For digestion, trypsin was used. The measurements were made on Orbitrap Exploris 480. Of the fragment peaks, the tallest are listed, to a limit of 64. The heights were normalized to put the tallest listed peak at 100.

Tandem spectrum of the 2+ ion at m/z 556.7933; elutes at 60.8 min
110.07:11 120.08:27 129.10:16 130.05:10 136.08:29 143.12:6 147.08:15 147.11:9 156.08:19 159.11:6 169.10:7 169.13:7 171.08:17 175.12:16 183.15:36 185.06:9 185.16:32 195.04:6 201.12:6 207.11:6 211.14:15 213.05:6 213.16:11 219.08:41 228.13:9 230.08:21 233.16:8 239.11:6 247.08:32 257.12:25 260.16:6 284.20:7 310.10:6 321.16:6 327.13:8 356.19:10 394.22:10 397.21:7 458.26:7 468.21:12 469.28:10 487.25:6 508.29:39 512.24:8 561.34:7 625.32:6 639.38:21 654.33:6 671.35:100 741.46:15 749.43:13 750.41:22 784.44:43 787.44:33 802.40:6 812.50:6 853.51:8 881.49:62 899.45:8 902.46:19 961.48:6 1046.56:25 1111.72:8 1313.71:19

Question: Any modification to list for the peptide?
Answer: No modifications to list.

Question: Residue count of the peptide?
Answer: Residue count: 10.

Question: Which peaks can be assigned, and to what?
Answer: 156.08 is y1; 257.12 is y2; 356.19 is y3; 469.28 is y4; 639.38 is y6; 247.08 is b2; 239.11 is y2-H2O; 749.43 is y7-H2O; 750.41 is y7-NH3; 219.08 is a2; 284.20 is internal GIL; 110.07 is Imm-H

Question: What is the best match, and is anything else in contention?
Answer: DMVQGILVTH 99%